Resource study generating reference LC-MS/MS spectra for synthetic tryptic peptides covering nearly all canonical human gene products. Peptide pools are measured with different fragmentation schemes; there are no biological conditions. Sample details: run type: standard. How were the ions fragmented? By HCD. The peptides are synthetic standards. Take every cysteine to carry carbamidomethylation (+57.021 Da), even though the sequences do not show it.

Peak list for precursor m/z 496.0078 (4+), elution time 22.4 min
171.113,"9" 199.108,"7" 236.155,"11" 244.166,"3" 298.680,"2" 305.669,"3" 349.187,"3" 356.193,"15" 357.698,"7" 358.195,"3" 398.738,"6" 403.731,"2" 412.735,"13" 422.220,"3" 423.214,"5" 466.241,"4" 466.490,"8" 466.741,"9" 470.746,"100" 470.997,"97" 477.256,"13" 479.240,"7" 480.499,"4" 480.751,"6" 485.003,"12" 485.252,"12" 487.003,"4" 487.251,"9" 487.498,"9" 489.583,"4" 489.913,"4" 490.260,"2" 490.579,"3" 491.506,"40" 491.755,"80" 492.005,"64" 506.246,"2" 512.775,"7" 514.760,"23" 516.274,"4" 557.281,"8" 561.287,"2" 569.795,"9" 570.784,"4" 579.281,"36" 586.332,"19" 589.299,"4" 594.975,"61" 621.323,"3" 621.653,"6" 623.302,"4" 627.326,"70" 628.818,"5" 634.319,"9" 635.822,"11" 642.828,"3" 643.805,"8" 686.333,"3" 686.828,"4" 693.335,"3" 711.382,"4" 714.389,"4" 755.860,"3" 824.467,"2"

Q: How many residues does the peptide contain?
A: Number of residues: 17.

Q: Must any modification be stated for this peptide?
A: No modifications to list.

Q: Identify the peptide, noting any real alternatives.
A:
#1 TPLRQDLEANEQDARPK (high)

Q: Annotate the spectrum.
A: a2 at 171.113; b2 at 199.108; y4^2 at 236.155; y2 at 244.166; b5^2 at 298.680; y6-NH3^2 at 349.187; b6^2 at 356.193; y6^2 at 357.698; b7-H2O^2 at 403.731; b7^2 at 412.735; y7^2 at 422.220; y16^4 at 470.746; y16^4 iso1 at 470.997; b8^2 at 477.256; y8^2 at 479.240; p-H2O^4 at 491.506; p-NH3^4 at 491.755; p-NH3^4 iso1 at 492.005; y9-NH3^2 at 506.246; b9^2 at 512.775; y9^2 at 514.760; y14^3 at 557.281; b10-NH3^2 at 561.287; b10^2 at 569.795; y10^2 at 579.281; y5 at 586.332; y15^3 at 594.975; y16^3 at 627.326; b11^2 at 634.319; y11^2 at 635.822; y12^2 at 693.335; b6 at 711.382; y6 at 714.389; b13^2 at 755.860; b7 at 824.467